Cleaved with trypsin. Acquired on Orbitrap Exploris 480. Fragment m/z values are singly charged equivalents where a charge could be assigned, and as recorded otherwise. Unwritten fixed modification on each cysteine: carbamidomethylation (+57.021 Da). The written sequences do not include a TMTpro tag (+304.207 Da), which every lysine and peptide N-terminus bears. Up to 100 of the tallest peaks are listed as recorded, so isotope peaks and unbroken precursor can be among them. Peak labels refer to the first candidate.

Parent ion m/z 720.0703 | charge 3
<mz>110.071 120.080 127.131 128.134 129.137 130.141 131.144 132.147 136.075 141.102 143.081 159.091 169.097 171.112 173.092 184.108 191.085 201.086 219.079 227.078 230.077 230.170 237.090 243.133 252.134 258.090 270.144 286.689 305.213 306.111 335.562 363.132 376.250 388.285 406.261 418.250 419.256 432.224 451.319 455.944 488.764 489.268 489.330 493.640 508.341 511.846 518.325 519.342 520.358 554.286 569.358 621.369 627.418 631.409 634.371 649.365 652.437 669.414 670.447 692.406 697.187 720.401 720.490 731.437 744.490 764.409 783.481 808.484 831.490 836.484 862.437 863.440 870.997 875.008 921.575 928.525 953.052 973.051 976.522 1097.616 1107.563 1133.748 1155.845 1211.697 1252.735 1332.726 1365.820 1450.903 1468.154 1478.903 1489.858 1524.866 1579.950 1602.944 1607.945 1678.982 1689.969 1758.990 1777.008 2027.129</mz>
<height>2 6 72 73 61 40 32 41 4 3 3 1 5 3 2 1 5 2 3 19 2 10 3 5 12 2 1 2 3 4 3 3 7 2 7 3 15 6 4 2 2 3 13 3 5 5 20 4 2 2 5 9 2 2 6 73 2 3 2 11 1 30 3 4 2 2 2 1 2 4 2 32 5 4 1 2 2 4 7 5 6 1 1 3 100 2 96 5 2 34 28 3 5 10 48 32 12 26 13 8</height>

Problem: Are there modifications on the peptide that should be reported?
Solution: Yes, this peptide has oxidation on M14.

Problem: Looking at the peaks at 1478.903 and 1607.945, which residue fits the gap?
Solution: Delta = 129.042; match: glutamate (E) (residue mass 129.043).

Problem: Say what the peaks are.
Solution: 376.250 = b(1) +A, 489.330 = b(2) +I, 511.846 = b(4)^2 +TK, 569.358 = b(5)^2 +D, 1252.735 = b(6) +D, 1365.820 = b(7) +I, 1478.903 = b(8) +L, 1607.945 = b(9) +E, 1678.982 = b(10) +A, 306.111 = y(3)-H2O, 363.132 = y(4)-H2O, 731.437 = b(8)-NH3^2, 1450.903 = a(8), 1579.950 = a(9), 171.112 = int AV, 173.092 = int EA-CO, 191.085 = int AM[+15.9949]-CO, 201.086 = int EA, 219.079 = int AM[+15.9949], 243.133 = int LE, 764.409 = int TKDD, 305.213 = tag ion, 127.131 = reporter ion, 128.134 = reporter ion, 129.137 = reporter ion, 130.141 = reporter ion, 131.144 = reporter ion, 132.147 = reporter ion

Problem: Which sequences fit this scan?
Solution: AITKDDILEAVGAM[+15.9949]S 99%